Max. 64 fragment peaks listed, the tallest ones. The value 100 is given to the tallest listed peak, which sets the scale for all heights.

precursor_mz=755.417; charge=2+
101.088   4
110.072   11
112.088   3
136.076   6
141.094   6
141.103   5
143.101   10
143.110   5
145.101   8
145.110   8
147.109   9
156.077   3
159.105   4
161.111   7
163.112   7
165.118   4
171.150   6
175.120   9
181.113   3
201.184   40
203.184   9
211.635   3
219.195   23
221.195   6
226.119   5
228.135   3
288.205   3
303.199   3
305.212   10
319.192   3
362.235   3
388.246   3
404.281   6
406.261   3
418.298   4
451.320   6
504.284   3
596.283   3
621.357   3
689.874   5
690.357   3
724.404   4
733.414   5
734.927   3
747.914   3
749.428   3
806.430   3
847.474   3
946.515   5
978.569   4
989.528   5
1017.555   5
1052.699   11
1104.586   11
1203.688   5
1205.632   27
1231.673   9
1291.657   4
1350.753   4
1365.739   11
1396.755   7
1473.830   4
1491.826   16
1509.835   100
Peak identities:
504.284  y4
946.515  y8
1017.555  y9 +A
1104.586  y10 +S
406.261  b1 +[+304.2054]-T
621.357  b4 +SAG
1231.673  b9
689.874  b10++ +F
989.528  b7-NH3
1203.688  a9
1509.835  prec
112.088  R-NH3 immonium
305.212  tag ion
Best hit: [+304.2054]-TSAGTRQPQFI - 0.90
Calculated mass: 1508.8254 Da | Intensity explained: 32% | Bond coverage: 7 of 10 | Observed mass: 1508.819 Da

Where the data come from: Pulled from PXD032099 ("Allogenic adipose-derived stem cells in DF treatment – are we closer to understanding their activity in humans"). Species: Homo sapiens. Sample conditions: material: wound scraping; clinical group: neuropathic diabetic foot ulcer. Protease: trypsin. Instrument of acquisition: Q Exactive. Note that fragments of known charge are reported as if singly charged.